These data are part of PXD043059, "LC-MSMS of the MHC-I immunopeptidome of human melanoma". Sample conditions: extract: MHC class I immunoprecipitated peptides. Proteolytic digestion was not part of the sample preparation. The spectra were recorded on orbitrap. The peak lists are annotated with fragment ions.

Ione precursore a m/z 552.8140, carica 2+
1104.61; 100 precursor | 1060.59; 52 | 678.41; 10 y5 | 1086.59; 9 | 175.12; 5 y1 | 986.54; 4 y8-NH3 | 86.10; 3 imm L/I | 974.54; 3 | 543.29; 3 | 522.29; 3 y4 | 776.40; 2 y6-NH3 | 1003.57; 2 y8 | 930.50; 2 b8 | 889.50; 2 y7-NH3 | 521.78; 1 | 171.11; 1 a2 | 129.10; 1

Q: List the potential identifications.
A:
  TPIDRVFTR (confidence 0.99)

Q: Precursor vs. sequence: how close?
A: Calc. m/z 552.8116, error +4.3 ppm.

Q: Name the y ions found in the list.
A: y1, y4, y5 and y8.

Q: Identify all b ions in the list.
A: b8.

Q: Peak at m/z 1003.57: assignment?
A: m/z 1003.57 = y8; the last 8 residues (PIDRVFTR), charge 1+.